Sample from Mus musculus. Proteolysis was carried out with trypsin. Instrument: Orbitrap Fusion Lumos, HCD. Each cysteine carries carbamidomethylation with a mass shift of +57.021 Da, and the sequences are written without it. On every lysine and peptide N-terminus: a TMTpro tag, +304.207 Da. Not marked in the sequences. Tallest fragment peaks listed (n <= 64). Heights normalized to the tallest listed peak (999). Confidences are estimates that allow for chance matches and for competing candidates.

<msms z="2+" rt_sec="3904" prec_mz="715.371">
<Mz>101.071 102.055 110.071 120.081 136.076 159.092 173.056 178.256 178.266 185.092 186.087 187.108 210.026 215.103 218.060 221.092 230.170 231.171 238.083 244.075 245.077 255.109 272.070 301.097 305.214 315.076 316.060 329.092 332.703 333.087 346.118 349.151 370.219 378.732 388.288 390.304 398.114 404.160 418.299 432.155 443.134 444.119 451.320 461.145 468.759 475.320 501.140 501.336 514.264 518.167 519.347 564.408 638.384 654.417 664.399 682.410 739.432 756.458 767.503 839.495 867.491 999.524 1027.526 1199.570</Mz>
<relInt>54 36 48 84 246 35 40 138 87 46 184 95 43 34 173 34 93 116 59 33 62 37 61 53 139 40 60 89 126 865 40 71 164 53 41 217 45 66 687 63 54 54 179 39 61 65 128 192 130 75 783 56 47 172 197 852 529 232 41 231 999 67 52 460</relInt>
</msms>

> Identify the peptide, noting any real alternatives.
ITYGQCGDVL [almost certain]

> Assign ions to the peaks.
101.071 Q immonium, 136.076 Y immonium, 173.056 GD internal, 186.087 GQ internal, 187.108 DV-28 internal, 215.103 DV internal, 218.060 CG internal, 221.092 YG internal, 231.171 y2, 305.214 cleaved tag, 333.087 CGD internal, 346.118 GQC internal, 349.151 YGQ internal, 390.304 a1, 418.299 b1, 432.155 CGDV internal, 461.145 QCGD internal, 501.336 b2-18, 519.347 b2, 654.417 a3, 664.399 b3-18, 682.410 b3, 739.432 b4, 839.495 a5, 867.491 b5, 999.524 a6, 1027.526 b6, 1199.570 b8

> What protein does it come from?
Myosin light chain 3 (Myl3, P09542), residues 80 to 89; number of other genes with the same peptide: 1.

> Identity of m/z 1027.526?
m/z: 1027.526 | Ion: b6 | Description: the first 6 residues (ITYGQC), charge 1+

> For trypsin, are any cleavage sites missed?
None present.

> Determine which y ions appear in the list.
y2.